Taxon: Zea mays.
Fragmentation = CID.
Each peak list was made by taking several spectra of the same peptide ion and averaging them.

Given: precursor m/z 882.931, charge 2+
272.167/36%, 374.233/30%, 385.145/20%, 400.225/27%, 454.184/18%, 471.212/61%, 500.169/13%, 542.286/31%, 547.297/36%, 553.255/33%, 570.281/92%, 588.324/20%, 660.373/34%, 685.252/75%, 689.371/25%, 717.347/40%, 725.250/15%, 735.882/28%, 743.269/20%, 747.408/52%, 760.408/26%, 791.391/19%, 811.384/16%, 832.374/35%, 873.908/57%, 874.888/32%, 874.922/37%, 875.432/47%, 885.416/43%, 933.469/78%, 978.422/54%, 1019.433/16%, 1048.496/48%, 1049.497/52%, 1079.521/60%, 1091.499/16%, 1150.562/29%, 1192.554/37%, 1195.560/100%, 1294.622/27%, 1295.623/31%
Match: LGDGQVFDGESLFQPR, probability 99%
Mods: none | Residues the ladder does not order: L1-Q5, G9-E10, P15-R16
Fragment matches:
- y2+, 272.17
- y3+, 400.23
- b5-NH3+, 454.18
- b5+, 471.21
- a6+, 542.29
- y4+, 547.30
- b6-NH3+, 553.26
- b6+, 570.28
- y5+, 660.37
- b7+, 717.35
- y6+, 747.41
- b8+, 832.37
- precursor-H2O++, 873.91
- y8+, 933.47
- y9+, 1048.50
- y9+ 13C, 1049.50
- y10+, 1195.56
- y11+, 1294.62
- y11+ 13C, 1295.62